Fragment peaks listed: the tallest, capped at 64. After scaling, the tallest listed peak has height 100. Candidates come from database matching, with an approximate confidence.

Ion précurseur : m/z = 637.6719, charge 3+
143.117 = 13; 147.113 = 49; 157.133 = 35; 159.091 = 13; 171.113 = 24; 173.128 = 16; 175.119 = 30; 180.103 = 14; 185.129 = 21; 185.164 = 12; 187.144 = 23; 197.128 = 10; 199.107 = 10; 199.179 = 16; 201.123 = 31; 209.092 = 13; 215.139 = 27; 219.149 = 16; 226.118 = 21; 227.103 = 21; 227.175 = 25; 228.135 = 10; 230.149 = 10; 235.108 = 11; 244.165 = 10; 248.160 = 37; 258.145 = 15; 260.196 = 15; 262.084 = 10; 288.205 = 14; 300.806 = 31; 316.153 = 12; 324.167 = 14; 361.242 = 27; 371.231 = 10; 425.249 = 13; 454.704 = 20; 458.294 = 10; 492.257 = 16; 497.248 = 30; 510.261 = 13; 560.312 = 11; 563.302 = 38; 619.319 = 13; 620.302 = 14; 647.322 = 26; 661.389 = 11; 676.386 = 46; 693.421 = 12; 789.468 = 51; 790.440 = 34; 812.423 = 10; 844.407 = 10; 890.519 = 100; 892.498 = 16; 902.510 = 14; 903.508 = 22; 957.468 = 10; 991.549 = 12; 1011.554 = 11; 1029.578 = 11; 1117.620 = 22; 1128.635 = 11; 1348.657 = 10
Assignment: KN[Ammonia-loss]GGLGHM[Oxidation]NITLLSDLTK
Match confidence: moderate, 70%
Competing matches: something else [very weak, 30%]
Measured neutral mass: 1909.994 Da
Peak identities:
143.117 = 13 unknown; 147.113 = 49 y1; 157.133 = 35 unknown; 159.091 = 13 unknown; 171.113 = 24 unknown; 173.128 = 16 unknown; 175.119 = 30 unknown; 180.103 = 14 unknown; 185.129 = 21 unknown; 185.164 = 12 unknown; 187.144 = 23 unknown; 197.128 = 10 unknown; 199.107 = 10 unknown; 199.179 = 16 unknown; 201.123 = 31 unknown; 209.092 = 13 b2-NH3; 215.139 = 27 unknown; 219.149 = 16 unknown; 226.118 = 21 b2; 227.103 = 21 unknown; 227.175 = 25 unknown; 228.135 = 10 int GGL; 230.149 = 10 y2-H2O; 235.108 = 11 unknown; 244.165 = 10 unknown; 248.160 = 37 y2; 258.145 = 15 unknown; 260.196 = 15 unknown; 262.084 = 10 unknown; 288.205 = 14 unknown; 300.806 = 31 unknown; 316.153 = 12 unknown; 324.167 = 14 b7 2+; 361.242 = 27 y3; 371.231 = 10 unknown; 425.249 = 13 unknown; 454.704 = 20 b9 2+; 458.294 = 10 unknown; 492.257 = 16 b6-H2O; 497.248 = 30 unknown; 510.261 = 13 b6; 560.312 = 11 unknown; 563.302 = 38 y5; 619.319 = 13 unknown; 620.302 = 14 unknown; 647.322 = 26 b7; 661.389 = 11 unknown; 676.386 = 46 y6; 693.421 = 12 unknown; 789.468 = 51 y7; 790.440 = 34 unknown; 812.423 = 10 unknown; 844.407 = 10 b9-CH4SO; 890.519 = 100 y8; 892.498 = 16 unknown; 902.510 = 14 unknown; 903.508 = 22 unknown; 957.468 = 10 unknown; 991.549 = 12 unknown; 1011.554 = 11 unknown; 1029.578 = 11 unknown; 1117.620 = 22 unknown; 1128.635 = 11 unknown; 1348.657 = 10 unknown

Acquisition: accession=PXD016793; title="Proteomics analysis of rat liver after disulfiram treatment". The sample material stems from Rattus norvegicus. Conditions of this sample: strain: Sprague-Dawley; material: liver; treatment: none (standard diet alone); dose: 0 mg/kg body weight; medium: standard diet; time: 12 weeks. The digestion used trypsin. MS2 spectra: HCD, acquired on Q Exactive.